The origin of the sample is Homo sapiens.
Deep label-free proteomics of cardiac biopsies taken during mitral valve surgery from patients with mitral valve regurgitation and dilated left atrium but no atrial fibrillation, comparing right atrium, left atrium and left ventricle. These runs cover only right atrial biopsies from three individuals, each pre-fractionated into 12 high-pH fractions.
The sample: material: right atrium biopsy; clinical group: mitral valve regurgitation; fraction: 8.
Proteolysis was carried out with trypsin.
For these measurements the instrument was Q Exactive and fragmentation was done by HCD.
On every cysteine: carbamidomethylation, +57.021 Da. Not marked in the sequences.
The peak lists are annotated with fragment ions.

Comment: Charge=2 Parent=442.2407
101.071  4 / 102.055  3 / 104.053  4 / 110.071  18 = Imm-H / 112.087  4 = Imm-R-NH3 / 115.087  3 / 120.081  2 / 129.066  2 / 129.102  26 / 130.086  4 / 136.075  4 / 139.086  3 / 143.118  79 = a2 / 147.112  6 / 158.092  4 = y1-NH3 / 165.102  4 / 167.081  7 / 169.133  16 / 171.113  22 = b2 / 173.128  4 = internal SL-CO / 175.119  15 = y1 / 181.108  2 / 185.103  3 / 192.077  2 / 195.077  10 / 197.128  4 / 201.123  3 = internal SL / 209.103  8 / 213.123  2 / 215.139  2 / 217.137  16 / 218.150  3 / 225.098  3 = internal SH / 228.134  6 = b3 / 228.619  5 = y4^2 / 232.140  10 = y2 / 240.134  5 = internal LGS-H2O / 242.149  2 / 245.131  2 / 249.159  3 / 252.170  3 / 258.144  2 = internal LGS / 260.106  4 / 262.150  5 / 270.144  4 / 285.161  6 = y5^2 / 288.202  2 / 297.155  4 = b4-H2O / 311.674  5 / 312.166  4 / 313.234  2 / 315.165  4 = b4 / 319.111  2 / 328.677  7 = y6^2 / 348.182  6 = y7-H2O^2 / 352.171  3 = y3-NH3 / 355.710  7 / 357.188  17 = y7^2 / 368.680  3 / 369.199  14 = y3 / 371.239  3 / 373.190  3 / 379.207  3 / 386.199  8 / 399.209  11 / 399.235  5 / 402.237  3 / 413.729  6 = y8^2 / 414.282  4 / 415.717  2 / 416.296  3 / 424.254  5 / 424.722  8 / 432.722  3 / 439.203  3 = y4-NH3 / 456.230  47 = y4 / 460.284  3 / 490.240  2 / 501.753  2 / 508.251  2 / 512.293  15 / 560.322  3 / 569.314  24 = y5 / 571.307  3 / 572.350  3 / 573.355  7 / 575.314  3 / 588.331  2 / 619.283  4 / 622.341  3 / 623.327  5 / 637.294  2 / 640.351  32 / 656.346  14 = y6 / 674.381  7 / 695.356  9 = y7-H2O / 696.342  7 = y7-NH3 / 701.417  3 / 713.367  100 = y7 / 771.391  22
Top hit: GLGSLSHGR [near certain, 99%]
Formula: C36H62N14O12
Calculated mass: 882.4672 Da
Error: -0.4 ppm
Bonds covered: 8 of 8
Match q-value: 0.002
Precursor neutral mass: 882.467 Da